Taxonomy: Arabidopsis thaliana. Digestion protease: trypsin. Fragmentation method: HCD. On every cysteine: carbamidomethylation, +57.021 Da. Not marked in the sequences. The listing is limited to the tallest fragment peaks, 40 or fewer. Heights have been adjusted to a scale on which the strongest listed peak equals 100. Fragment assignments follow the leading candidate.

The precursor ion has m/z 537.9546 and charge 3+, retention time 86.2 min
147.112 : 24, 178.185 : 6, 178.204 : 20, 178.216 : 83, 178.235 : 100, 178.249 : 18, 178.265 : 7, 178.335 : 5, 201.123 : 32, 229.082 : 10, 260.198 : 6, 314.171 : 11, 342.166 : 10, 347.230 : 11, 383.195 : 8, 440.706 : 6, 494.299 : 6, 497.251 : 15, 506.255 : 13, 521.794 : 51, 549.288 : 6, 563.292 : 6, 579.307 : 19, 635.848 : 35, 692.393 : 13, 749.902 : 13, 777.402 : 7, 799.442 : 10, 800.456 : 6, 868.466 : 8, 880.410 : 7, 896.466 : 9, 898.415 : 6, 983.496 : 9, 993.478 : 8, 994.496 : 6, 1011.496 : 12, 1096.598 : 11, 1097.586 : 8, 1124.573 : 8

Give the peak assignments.
147.11 (y1), 229.08 (b2), 260.20 (y2), 314.17 (a3), 342.17 (b3), 347.23 (y3), 494.30 (y4), 521.79 (y9²⁺), 579.31 (y10²⁺), 635.85 (y11²⁺), 692.39 (y12²⁺), 749.90 (y13²⁺), 799.44 (y7)

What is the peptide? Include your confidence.
[Acetyl]-ADILDSRPHAFSIK (very high)